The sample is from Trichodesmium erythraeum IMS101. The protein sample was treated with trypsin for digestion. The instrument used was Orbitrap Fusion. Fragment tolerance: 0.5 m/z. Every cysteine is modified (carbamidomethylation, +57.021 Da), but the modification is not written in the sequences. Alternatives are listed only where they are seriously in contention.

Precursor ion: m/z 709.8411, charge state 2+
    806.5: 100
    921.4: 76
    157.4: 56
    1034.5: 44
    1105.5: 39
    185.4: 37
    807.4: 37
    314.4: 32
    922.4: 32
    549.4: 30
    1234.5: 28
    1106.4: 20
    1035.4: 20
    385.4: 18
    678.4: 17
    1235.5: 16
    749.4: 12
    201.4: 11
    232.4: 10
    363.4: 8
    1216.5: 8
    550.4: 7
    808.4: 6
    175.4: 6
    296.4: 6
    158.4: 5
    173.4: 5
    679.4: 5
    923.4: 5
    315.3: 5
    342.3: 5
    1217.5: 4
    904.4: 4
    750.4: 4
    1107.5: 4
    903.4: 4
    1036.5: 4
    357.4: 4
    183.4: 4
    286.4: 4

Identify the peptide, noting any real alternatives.
AIEALDGAEWMGR - confident, 99%

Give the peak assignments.
  157.4 a2 or y1-H2O
  175.4 y1
  185.4 b2
  232.4 y2
  286.4 a3
  296.4 b3-H2O
  314.4 b3
  357.4 a4
  363.4 y3
  385.4 b4
  549.4 y4
  550.4 y4 iso1
  678.4 y5
  679.4 y5 iso1
  749.4 y6
  750.4 y6 iso1
  806.5 y7
  807.4 y7 iso1
  903.4 y8-H2O
  904.4 y8-NH3
  921.4 y8
  922.4 y8 iso1
  1034.5 y9
  1035.4 y9 iso1
  1105.5 y10
  1106.4 y10 iso1
  1234.5 y11
  1235.5 y11 iso1

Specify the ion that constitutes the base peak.
Assignment for m/z 806.5: y7, i.e. the last 7 residues (GAEWMGR), charge 1+.